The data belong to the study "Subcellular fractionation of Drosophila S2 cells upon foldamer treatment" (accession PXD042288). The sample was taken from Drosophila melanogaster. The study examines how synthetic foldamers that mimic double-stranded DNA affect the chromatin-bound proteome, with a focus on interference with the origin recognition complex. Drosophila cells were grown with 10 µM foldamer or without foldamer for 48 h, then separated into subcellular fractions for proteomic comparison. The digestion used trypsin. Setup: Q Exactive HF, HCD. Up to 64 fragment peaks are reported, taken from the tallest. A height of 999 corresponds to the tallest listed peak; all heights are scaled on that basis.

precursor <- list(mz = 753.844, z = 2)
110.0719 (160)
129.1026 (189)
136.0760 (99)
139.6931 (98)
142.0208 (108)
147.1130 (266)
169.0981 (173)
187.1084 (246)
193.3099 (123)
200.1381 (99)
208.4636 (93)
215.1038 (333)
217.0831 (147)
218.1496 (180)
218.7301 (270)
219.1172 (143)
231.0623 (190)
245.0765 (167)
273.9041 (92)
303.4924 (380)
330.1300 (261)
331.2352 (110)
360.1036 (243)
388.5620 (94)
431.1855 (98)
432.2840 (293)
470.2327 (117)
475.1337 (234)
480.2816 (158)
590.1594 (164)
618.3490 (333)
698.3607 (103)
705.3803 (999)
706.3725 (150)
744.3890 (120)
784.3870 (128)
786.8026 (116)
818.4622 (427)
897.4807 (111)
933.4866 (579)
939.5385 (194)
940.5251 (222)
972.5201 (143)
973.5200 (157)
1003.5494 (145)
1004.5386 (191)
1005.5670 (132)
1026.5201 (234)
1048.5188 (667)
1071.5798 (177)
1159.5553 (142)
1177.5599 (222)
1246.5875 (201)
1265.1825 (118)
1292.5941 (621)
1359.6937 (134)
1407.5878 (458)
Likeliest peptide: VDDEDDLSADTLAK, near certain
Mods: none | Chemical formula: C61H99N15O29 | Calculated mass: 1505.6733 Da | Share of listed intensity explained: 55% | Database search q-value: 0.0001 | Protein match: Protein phosphatase methylesterase 1 (Dmel\CG5068, Q95R98) | Residues: 115-128
Matched peaks: 129.1026 -> y(1)-H2O, 147.1130 -> y(1), 187.1084 -> a(2), 200.1381 -> y(2)-H2O, 215.1038 -> b(2), 217.0831 -> int(DT), 218.1496 -> y(2), 231.0623 -> int(DD), 245.0765 -> int(DE), 330.1300 -> b(3), 331.2352 -> y(3), 360.1036 -> int(DDE), 432.2840 -> y(4), 475.1337 -> int(DDED), 618.3490 -> y(6), 705.3803 -> y(7), 818.4622 -> y(8), 933.4866 -> y(9), 1048.5188 -> y(10), 1159.5553 -> y(11)-H2O, 1177.5599 -> y(11), 1292.5941 -> y(12)